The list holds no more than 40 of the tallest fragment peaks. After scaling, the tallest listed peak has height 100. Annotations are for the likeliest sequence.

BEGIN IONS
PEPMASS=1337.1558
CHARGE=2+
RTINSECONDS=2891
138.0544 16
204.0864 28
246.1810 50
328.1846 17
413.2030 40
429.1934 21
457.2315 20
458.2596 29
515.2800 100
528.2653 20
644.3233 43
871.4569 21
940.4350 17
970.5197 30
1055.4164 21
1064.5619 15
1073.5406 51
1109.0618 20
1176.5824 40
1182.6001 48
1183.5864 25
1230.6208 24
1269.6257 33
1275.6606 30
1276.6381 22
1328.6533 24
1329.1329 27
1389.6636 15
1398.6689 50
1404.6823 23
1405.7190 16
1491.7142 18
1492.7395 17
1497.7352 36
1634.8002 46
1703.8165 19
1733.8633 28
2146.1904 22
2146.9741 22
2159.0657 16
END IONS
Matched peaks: 246.1810: y2; 458.2596: y4; 515.2800: y5; 644.3233: y6; 871.4569: y8; 970.5197: y9; 1182.6001: y11; 1269.6257: y12; 1398.6689: y13; 1497.7352: y14; 1634.8002: y15; 1733.8633: y16; 1073.5406: y20^2; 1109.0618: y21^2; 328.1846: b3; 457.2315: b4; 528.2653: b5; 1176.5824: b11; 1275.6606: b12; 1404.6823: b13; 1491.7142: b14; 1703.8165: b16; 2159.0657: b20; 1328.6533: precursor-17^2; 413.2030: int. PSLD
Match: VDLEAPSLDVHVESPDVNIEGPDVK (very high)
Formula: C116H185N29O43 | Calculated mass: 2672.3181 Da | Mass error: -7.9 ppm | Intensity explained: 73% | Source protein: AHNAK nucleoprotein (AHNAK, A0A3Q1NE82) | Residues: 4691-4715 | Precursor neutral mass: 2672.297 Da | Order not fixed by the main ion series: V1-L3, P6-D9, P15-D16, N18-I19, P22-D23, V24-K25

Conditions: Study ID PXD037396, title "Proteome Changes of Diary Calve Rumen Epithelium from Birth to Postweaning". Sample organism: Bos taurus. The sample: strain: Holstein; material: rumen epithelium. The proteins had been digested by trypsin. The instrument was Q Exactive HF, and the fragmentation method was HCD.